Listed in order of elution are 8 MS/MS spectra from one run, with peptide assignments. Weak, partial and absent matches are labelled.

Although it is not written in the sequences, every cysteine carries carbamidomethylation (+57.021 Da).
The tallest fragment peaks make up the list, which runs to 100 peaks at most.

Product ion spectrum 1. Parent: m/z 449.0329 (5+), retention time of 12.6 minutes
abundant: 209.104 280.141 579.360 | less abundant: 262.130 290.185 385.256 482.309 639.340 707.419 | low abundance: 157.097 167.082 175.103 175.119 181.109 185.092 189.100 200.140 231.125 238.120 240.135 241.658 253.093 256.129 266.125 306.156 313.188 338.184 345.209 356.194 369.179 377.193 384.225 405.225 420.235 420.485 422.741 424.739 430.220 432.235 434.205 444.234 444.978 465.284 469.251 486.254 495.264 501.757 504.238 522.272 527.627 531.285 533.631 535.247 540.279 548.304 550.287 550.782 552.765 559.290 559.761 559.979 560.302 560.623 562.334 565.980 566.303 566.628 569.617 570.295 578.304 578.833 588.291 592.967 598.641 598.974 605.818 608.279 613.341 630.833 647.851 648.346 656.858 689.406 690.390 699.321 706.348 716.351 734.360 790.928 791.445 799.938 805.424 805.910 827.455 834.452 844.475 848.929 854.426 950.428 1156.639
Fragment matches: 157.097 = internal PS-CO; 167.082 = internal PS-H2O; 175.119 = y(1); 181.109 = a(2); 185.092 = internal PS; 189.100 = b(4)^2; 200.140 = internal AK; 209.104 = b(2); 238.120 = internal APS-H2O; 240.135 = internal AAP; 241.658 = y(4)^2; 256.129 = internal APS; 262.130 = b(3)-H2O; 266.125 = internal HQ; 280.141 = b(3); 290.185 = y(5)^2; 313.188 = internal PSK; 377.193 = b(4); 384.225 = internal PSAK; 385.256 = y(3); 422.741 = y(7)^2; 430.220 = b(5)-H2O; 465.284 = y(4)-NH3; 482.309 = y(4); 562.334 = y(5)-NH3; 578.304 = internal PSKHQ; 578.833 = y(10)^2; 579.360 = y(5); 598.641 = y(16)^3; 598.974 = y(16)^3 iso1; 613.341 = y(11)-H3PO4^2; 656.858 = y(12)-H3PO4^2; 690.390 = y(6)-NH3; 707.419 = y(6); 799.938 = y(15)-H3PO4^2; 827.455 = y(7)-NH3; 844.475 = y(7); 848.929 = y(15)^2
What it could be:
- HAAPAPSAKSS(+79.97)PSKHQPPPIR, probability 0.95
Calculated mass: 2240.1215 Da; Cleavages seen: 12 of 20; Stretches of unproven order: H1-A2, S7-S11, P12-K14, P19-I20

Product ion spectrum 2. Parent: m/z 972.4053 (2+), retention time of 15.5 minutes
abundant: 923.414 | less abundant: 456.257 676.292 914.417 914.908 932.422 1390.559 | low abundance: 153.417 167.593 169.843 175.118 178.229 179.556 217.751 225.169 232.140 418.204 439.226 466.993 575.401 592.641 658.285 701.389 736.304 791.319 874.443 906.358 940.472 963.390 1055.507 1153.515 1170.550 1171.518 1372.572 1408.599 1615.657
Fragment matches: 175.118 = y(1); 232.140 = y(2); 418.204 = y(4); 439.226 = b(4)-NH3; 456.257 = b(4); 658.285 = y(6)-H2O; 676.292 = y(6); 791.319 = y(7); 906.358 = y(8); 923.414 = prec-H3PO4^2; 940.472 = b(9)-H3PO4; 963.390 = prec-H2O^2; 1055.507 = b(10)-H3PO4; 1170.550 = b(11)-H3PO4; 1390.559 = y(13)-H3PO4
What it could be:
- RIADS(+79.97)SVQTDDEEGEGR, probability 0.30
- RIADSSVQT(+79.97)DDEEGEGR, probability 0.30
- RIADSS(+79.97)VQTDDEEGEGR, probability 0.30
The doubt is over which residue is modified.

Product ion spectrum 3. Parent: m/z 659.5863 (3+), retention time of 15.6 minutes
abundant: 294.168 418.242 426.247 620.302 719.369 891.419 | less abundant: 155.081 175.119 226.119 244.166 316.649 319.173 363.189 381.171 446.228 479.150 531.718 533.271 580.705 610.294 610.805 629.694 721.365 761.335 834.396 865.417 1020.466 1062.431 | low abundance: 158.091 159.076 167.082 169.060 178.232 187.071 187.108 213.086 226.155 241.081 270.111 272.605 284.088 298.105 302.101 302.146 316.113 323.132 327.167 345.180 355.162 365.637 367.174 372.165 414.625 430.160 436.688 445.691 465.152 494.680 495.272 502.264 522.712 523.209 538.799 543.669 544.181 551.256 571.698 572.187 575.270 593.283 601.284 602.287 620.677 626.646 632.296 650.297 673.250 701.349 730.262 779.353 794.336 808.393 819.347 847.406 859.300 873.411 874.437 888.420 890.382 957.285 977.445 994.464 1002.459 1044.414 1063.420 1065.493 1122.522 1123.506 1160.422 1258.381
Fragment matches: 158.091 = y(1)-NH3; 159.076 = internal EG-CO; 169.060 = internal EG-H2O; 175.119 = y(1); 187.071 = internal EG; 187.108 = internal VS; 272.605 = b(4)-H3PO4^2; 284.088 = internal EGD-H2O; 294.168 = b(2); 298.105 = internal EGE-H2O; 302.101 = internal EGD; 302.146 = y(3)-NH3; 316.113 = internal EGE; 319.173 = y(3); 363.189 = b(3)-H3PO4; 365.637 = b(6)-H3PO4^2; 414.625 = b(6)^2; 418.242 = y(4); 430.160 = b(7)-H3PO4^2; 479.150 = b(7)^2; 494.680 = b(8)-H3PO4^2; 533.271 = y(5); 543.669 = b(8)^2; 572.187 = b(9)^2; 580.705 = b(10)-H3PO4^2; 602.287 = y(6)-H2O; 620.302 = y(6); 629.694 = b(10)^2; 673.250 = b(5)-H3PO4; 701.349 = y(7)-H2O; 719.369 = y(7); 730.262 = b(6)-H3PO4; 834.396 = y(8); 859.300 = b(7)-H3PO4; 873.411 = y(9)-H2O; 891.419 = y(9); 957.285 = b(7); 1002.459 = y(10)-H2O; 1020.466 = y(10); 1258.381 = b(10)
What it could be:
- RHS(+79.97)T(+79.97)EGEEGDVSDVGSR, probability 0.99
Calculated mass: 1975.7310 Da; Cleavages seen: 11 of 16; Stretches of unproven order: R1-H2, S3-G6, G15-S16

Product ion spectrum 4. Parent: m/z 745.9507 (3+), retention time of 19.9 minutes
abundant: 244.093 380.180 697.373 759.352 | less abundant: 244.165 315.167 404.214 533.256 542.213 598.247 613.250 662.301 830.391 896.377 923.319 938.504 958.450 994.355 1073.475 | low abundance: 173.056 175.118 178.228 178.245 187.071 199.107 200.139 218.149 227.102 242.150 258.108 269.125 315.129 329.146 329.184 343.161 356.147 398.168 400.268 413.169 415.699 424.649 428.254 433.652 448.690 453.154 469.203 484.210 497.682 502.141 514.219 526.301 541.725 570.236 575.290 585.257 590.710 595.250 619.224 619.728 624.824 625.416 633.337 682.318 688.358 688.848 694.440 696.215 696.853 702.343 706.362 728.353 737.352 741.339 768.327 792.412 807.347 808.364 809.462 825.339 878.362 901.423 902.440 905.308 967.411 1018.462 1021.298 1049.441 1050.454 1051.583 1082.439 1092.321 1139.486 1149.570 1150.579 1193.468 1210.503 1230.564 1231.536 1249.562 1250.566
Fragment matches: 200.139 = y(2)-H2O; 218.149 = y(2); 244.093 = internal ADG; 258.108 = b(3); 315.129 = internal GAAD; 329.146 = b(4); 329.184 = y(3)-H2O; 356.147 = internal PEE; 380.180 = y(7)^2; 398.168 = b(5)-H3PO4; 404.214 = y(4); 413.169 = internal PEEG; 415.699 = y(8)^2; 469.203 = b(6)-H3PO4; 533.256 = y(5); 542.213 = internal PEEGE; 598.247 = b(7)-H3PO4; 613.250 = internal PEEGEA; 662.301 = y(6); 741.339 = y(7)-H2O; 759.352 = y(7); 830.391 = y(8); 901.423 = y(9); 923.319 = b(10)-H3PO4; 958.450 = y(10); 994.355 = b(11)-H3PO4; 1021.298 = b(10); 1073.475 = y(11); 1092.321 = b(11)
What it could be:
- AGEAS(+79.97)AES(+79.97)TGAADGAAPEEGEAK, probability 0.65
- AGEAS(+79.97)AEST(+79.97)GAADGAAPEEGEAK, probability 0.30
The doubt is over which residue is modified.

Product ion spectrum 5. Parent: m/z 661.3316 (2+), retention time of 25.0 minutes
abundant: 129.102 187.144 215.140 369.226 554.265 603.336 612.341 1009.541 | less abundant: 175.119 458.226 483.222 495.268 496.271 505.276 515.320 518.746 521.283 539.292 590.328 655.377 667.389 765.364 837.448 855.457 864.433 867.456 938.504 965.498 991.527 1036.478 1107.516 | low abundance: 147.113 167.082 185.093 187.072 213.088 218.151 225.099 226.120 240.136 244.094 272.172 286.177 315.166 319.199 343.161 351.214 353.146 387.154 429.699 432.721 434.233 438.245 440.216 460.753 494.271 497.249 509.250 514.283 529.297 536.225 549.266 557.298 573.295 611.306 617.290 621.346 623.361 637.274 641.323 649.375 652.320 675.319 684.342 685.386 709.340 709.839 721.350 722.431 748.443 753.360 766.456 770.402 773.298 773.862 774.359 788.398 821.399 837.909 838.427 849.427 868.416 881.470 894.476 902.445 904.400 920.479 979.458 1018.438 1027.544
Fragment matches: 175.119 = y(1); 187.144 = a(2); 215.140 = b(2); 244.094 = internal AGD; 272.172 = y(2); 286.177 = b(3); 343.161 = internal AGDV; 351.214 = y(3)-H2O; 369.226 = y(3); 432.721 = y(7)^2; 438.245 = y(4)-H3PO4; 440.216 = b(5)-H2O; 458.226 = b(5); 505.276 = y(10)-H3PO4^2; 518.746 = y(9)^2; 529.297 = a(6); 536.225 = y(4); 554.265 = y(10)^2; 557.298 = b(6); 612.341 = prec-H3PO4^2; 637.274 = y(5); 652.320 = prec-H2O^2; 685.386 = b(7); 765.364 = y(6); 766.456 = y(7)-H3PO4; 855.457 = b(9)-H3PO4; 864.433 = y(7); 938.504 = y(9)-H3PO4; 979.458 = y(8); 1009.541 = y(10)-H3PO4; 1036.478 = y(9); 1107.516 = y(10)
What it could be:
- TLAGDVKTS(+79.97)PPR, probability 0.99
Calculated mass: 1320.6439 Da; Cleavages seen: 10 of 11; Stretches of unproven order: T1-L2

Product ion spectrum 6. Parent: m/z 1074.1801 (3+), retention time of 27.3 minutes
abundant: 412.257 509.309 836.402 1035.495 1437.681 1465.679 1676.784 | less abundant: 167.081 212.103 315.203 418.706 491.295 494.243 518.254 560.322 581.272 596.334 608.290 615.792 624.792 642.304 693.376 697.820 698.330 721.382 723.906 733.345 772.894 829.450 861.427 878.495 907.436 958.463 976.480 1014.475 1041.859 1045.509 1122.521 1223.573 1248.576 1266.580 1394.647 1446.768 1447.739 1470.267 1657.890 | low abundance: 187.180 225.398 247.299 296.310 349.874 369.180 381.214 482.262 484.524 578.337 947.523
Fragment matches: 212.103 = internal PN; 315.203 = y(3); 412.257 = y(4); 418.706 = b(7)^2; 494.243 = b(4); 509.309 = y(5); 518.254 = b(9)^2; 578.337 = y(6)-H2O; 581.272 = b(11)-H2O^2; 596.334 = y(6); 608.290 = b(5); 624.792 = b(12)-H2O^2; 693.376 = a(6); 697.820 = b(13)^2; 721.382 = b(6); 723.906 = y(15)-H3PO4^2; 733.345 = b(14)^2; 772.894 = y(15)^2; 829.450 = y(17)-H3PO4^2; 836.402 = b(7); 878.495 = y(9); 907.436 = b(8); 947.523 = y(10)-H3PO4; 1035.495 = b(9); 1045.509 = y(10); 1122.521 = b(10); 1248.576 = b(12)-H2O; 1266.580 = b(12); 1394.647 = b(13); 1437.681 = a(14); 1446.768 = y(15)-H3PO4; 1447.739 = y(14); 1465.679 = b(14); 1657.890 = y(17)-H3PO4; 1676.784 = b(16)
What it could be:
- REHANIDAQSGSQAPNPSTTIS(+79.97)PGKSPPPAK, probability 0.50
- REHANIDAQSGSQAPNPSTTISPGKS(+79.97)PPPAK, probability 0.35
The doubt is over which residue is modified.

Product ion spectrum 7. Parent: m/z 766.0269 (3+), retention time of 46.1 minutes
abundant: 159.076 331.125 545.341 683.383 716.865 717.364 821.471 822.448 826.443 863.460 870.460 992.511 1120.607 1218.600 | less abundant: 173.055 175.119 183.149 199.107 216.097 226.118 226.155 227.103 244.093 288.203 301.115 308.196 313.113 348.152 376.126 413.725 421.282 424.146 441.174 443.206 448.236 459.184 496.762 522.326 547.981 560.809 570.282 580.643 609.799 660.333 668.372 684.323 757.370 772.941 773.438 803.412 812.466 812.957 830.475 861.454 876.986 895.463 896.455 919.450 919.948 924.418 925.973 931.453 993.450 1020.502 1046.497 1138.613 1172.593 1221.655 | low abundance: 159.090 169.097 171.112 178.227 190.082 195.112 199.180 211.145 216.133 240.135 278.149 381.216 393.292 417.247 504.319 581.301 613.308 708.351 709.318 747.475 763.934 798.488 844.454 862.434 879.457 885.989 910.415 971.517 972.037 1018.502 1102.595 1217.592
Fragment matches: 159.076 = b(2); 175.119 = y(1); 216.097 = b(3); 244.093 = internal AGD; 288.203 = y(2); 301.115 = internal GDQ; 308.196 = internal PPL; 313.113 = b(4)-H2O; 331.125 = b(4); 413.725 = y(7)-H3PO4^2; 417.247 = y(3); 421.282 = internal PPLL; 441.174 = b(5)-H2O; 459.184 = b(5); 522.326 = internal PPLLT; 545.341 = y(4); 609.799 = y(10)-H3PO4^2; 709.318 = y(11)^2; 716.865 = y(12)-H3PO4^2; 717.364 = y(12)-H3PO4^2 iso1; 826.443 = y(7)-H3PO4; 861.454 = b(9)-H2O; 862.434 = b(9)-NH3; 870.460 = y(15)-H3PO4^2; 879.457 = b(9); 919.450 = y(15)^2; 919.948 = y(15)^2 iso1; 924.418 = y(7); 993.450 = y(8)-H3PO4; 1020.502 = y(18)-H3PO4^2; 1218.600 = y(10)-H3PO4
What it could be:
- SAGDQPPLLTPKS(+79.97)PS(+79.97)DKELR, probability 0.99
Calculated mass: 2295.0549 Da; Cleavages seen: 10 of 19; Stretches of unproven order: S1-A2, P6-L9, T10-S13, P14-D16

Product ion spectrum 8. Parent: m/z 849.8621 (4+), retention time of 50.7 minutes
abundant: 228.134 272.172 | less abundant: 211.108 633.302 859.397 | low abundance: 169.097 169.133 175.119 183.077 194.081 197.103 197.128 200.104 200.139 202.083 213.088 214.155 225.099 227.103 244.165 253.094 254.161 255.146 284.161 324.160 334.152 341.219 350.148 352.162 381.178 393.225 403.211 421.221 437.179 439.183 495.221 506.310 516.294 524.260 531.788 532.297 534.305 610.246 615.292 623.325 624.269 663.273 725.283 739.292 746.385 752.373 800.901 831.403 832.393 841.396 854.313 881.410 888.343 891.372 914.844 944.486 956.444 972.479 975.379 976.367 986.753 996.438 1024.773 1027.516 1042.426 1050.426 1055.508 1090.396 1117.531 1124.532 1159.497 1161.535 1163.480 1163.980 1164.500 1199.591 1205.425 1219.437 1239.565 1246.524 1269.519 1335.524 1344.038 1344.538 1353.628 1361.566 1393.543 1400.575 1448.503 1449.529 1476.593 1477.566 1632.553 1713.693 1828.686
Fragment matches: 169.133 = internal PV-CO; 175.119 = y(1); 197.103 = internal SH-CO; 197.128 = internal PV; 200.139 = a(2); 211.108 = b(2)-NH3; 213.088 = internal PD; 225.099 = internal SH; 227.103 = internal PE; 228.134 = b(2); 253.094 = internal HD; 254.161 = y(2)-H2O; 255.146 = y(2)-NH3; 272.172 = y(2); 284.161 = internal PVS; 341.219 = b(3); 350.148 = internal HPD; 352.162 = internal VHD; 421.221 = internal PVSH; 437.179 = internal SHPD; 439.183 = internal PDPE; 495.221 = internal EEVH; 524.260 = y(4); 623.325 = y(5); 633.302 = internal PVSHPD; 752.373 = y(6); 881.410 = y(7); 996.438 = y(8); 1042.426 = b(27)^3; 1050.426 = y(18)-H3PO4^2; 1090.396 = y(18)-H2O^2; 1159.497 = y(9); 1163.480 = y(20)-H3PO4^2; 1163.980 = y(20)-H3PO4^2 iso1; 1199.591 = b(11); 1246.524 = y(10); 1269.519 = y(22)-H3PO4^2; 1344.538 = y(11)-NH3; 1361.566 = y(11); 1476.593 = y(12)
What it could be:
- VQIPVSHPDPEPVS(+79.97)DNEDDSYDEEVHDPR, probability 0.98
Calculated mass: 3395.4103 Da; Cleavages seen: 14 of 28; Stretches of unproven order: V1-Q2, P4-E11, P12-E17, H26-D27

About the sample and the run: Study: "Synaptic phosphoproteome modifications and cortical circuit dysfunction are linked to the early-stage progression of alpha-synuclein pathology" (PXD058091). Source species: Mus musculus. Mice were injected in the cortex or striatum with mouse alpha-synuclein preformed fibrils (PFFs) or monomeric alpha-synuclein as control to model early synucleinopathy. Phosphoproteomics of sensorimotor cortex homogenates 3 months post-injection compares PFF- versus monomer-injected animals for each injection site. The sample: strain: C57; material: sensorimotor cortex homogenate; treatment: monomeric alpha-synuclein (control); time: 3 months post-injection; extract: phosphopeptide enrichment (PolyMAC). The protein sample was treated with trypsin for digestion. MS instrument: Orbitrap Fusion Lumos | fragmentation: HCD.